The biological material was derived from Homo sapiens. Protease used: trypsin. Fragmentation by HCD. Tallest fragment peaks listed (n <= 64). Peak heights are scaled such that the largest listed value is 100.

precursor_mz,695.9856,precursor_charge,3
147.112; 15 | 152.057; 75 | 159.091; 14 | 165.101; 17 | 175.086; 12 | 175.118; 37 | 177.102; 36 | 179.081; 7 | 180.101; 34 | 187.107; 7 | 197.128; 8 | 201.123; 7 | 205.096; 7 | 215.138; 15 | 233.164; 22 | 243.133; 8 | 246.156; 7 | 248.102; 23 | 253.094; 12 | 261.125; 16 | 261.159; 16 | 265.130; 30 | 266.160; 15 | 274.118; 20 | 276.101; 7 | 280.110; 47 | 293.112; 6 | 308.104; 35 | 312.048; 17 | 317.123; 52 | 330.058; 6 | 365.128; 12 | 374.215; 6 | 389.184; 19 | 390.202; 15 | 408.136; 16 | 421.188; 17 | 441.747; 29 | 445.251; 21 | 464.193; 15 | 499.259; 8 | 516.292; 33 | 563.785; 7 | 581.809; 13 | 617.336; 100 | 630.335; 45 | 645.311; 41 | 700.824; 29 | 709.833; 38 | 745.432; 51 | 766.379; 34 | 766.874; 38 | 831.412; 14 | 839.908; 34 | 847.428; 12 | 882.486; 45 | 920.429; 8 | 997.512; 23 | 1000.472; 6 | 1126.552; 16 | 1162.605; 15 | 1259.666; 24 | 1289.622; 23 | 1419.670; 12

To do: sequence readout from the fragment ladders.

Precursor record: m/z 695.9856 | charge 3+ | neutral mass 2084.935 Da.

y-ion ladder, read starting at the C-terminus, from H2O plus a proton (19.018):
y1 175.118: +156.100 = R
y2 246.156: +71.038 = A
y3 374.215: +128.059 = Q
y4 445.251: +71.036 = A
y5 516.292: +71.041 = A
y6 617.336: +101.044 = T
y7 745.432: +128.096 = K
y8 882.486: +137.054 = H
y9 997.512: +115.026 = D
y10 1126.552: +129.040 = E
y11 1289.622: +163.070 = Y
From the last y ion to the whole peptide (MH+): 796.32 = a gap that this step does not resolve

b ladder as read from the N-terminus, with a proton (1.007) as the base:
b? 248.102: +247.095 = a gap that this step does not resolve
b? 408.136: +160.034 = C(+57.02)

Across the two ladders, b 408.136 to the complement of y 1289.622: 389.19 = a gap that this step does not resolve

Reading, N- to C-terminus: [gap 247.095]C(cam)[gap 389.19]YEDHKTAAQAR (unresolved stretches are given as masses).

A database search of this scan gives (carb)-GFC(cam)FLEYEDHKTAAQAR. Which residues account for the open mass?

247.095 = (carb)-GF (calculated 247.096)
389.19 = FLE (calculated 389.195)
Whole peptide: calculated 2084.937 Da, measured 2084.935.

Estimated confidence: 0.99
Annotated peaks: y(1) = 175.118, internal LE-28 = 215.138, internal FL-28 = 233.164, internal LE = 243.133, y(2) = 246.156, b(2) = 248.102, internal DH = 253.094, internal FL = 261.159, internal HK = 266.160, internal FC(cam)-28 = 280.110, internal EY = 293.112, internal FC(cam) = 308.104, y(3) = 374.215, internal FLE = 390.202, b(3) = 408.136, internal C(cam)FL = 421.188, y(8)^2 = 441.747, y(4) = 445.251, y(9)^2 = 499.259, y(5) = 516.292, y(10)^2 = 563.785, y(6) = 617.336, y(11)^2 = 645.311, y(12)-18^2 = 700.824, y(12)^2 = 709.833, y(7) = 745.432, y(13)^2 = 766.379, y(13)^2 M+1 = 766.874, y(14)-17^2 = 831.412, y(14)^2 = 839.908, y(8) = 882.486, y(9) = 997.512, y(10) = 1126.552, y(11) = 1289.622